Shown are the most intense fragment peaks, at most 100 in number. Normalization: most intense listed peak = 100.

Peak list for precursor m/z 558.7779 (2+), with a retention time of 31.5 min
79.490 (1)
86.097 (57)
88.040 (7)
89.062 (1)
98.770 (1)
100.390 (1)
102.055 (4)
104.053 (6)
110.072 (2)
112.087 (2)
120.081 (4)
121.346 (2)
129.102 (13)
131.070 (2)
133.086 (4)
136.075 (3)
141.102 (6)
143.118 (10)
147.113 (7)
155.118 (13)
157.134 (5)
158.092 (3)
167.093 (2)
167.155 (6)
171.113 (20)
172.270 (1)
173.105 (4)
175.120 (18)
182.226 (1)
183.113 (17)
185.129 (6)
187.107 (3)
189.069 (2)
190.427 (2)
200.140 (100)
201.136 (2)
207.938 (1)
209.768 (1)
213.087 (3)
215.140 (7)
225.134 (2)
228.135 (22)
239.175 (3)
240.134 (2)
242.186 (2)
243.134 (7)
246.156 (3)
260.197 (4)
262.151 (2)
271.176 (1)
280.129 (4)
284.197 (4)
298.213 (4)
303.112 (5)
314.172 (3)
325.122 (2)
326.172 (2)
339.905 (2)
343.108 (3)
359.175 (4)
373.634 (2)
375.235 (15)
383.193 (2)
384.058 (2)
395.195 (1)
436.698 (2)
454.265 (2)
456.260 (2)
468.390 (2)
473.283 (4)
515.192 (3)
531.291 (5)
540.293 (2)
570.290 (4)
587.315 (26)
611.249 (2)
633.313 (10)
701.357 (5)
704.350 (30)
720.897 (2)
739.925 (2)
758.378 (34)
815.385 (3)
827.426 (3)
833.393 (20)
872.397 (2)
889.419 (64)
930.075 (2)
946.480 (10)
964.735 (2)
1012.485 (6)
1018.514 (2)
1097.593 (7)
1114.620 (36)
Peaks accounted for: a2 at 200.140, y8 at 889.419, Imm-L/I at 86.097, y7 at 758.378, y5 at 587.315, b2 at 228.135, y1 at 175.120, y3 at 375.235, Imm-D at 88.040, Imm-M at 104.053, MGN internal at 303.112, y6 at 701.357, b3 at 359.175, y5-NH3 at 570.290, y1-NH3 at 158.092, PD internal at 213.087, y8-NH3 at 872.397, Imm-R-NH3 at 112.087, MG internal at 189.069, PDL internal at 326.172, y2 at 262.151, y8-NH3 2+ at 436.698
Candidates, best first: {"NIMGNPDLSR": "99%"}
PTMs: none
Error: +1.7 ppm
Explained intensity: 52%
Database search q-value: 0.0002
Neutral mass: 1115.541 Da
Order taken from the database: N1-I2, P6-D7
Probable co-eluting peptide: VALEAC[+57.0215]VQAR/2 at m/z 558.80, with b2 at 171.113, y2 at 246.156, b3 at 284.197, y4 at 473.283, y5 at 633.313, y6 at 704.350, y7 at 833.393, y8 at 946.480

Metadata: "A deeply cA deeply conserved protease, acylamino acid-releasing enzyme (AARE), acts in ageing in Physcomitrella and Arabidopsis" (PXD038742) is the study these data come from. Sample conditions: organism: Physcomitrella patens. The peptides result from digestion with trypsin. Data were collected on Q Exactive.